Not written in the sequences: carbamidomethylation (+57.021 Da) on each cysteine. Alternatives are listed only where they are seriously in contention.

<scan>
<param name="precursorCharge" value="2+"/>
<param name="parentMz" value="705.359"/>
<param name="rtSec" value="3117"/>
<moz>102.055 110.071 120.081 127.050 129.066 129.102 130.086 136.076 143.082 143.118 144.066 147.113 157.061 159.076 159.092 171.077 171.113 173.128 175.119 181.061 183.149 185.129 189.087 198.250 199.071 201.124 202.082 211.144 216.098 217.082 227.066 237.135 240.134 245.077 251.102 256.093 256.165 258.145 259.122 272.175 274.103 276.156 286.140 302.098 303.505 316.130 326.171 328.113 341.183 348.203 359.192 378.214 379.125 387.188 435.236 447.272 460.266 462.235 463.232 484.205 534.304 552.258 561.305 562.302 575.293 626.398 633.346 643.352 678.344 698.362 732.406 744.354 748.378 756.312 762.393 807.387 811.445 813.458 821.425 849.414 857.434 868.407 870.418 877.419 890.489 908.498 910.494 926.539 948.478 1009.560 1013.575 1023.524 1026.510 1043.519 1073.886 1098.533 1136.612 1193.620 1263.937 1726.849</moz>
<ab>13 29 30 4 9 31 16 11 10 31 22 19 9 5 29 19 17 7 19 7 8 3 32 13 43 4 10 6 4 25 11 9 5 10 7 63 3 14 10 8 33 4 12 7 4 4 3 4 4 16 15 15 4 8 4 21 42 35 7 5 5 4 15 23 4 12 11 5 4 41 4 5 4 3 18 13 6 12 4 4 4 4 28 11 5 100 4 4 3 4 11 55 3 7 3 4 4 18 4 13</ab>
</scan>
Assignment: DTGIDPIHVWEK [high, 99%]
Elemental formula: C64H96N16O20
Calculated monoisotopic mass: 1408.6987 Da
Intensity explained: 62%
Bond coverage: 10 of 11
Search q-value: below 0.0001
Protein match: SH3_10 domain-containing protein (A0A5K4F489)
Species: Schistosoma mansoni
Marked peaks: 102.055 imm E; 110.071 imm H; 129.102 y1-18; 130.086 y1-17; 143.118 internal-GI-28; 147.113 y1; 159.076 internal-TG; 159.092 imm W; 171.113 internal-GI; 183.149 internal-PI-28; 189.087 a2; 199.071 b2-18; 211.144 internal-PI; 217.082 b2; 237.135 internal-HV; 256.093 b3-18; 258.145 y2-18; 274.103 b3; 276.156 y2; 286.140 internal-GID; 316.130 internal-WE; 326.171 internal-IDP; 348.203 internal-PIH; 359.192 a4; 387.188 b4; 447.272 internal-PIHV; 462.235 y3; 463.232 internal-DPIH; 484.205 b5-18; 552.258 internal-HVWE; 561.305 y4; 633.346 internal-PIHVW; 698.362 y5; 762.393 internal-PIHVWE; 811.445 y6; 849.414 b8; 890.489 y7-18; 908.498 y7; 948.478 b9; 1023.524 y8; 1136.612 y9; 1193.620 y10

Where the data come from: Derived from Schistosoma mansoni. The sample: material: esophageal fragment; time: adult, 45 days after mouse infection. Cleaved with trypsin.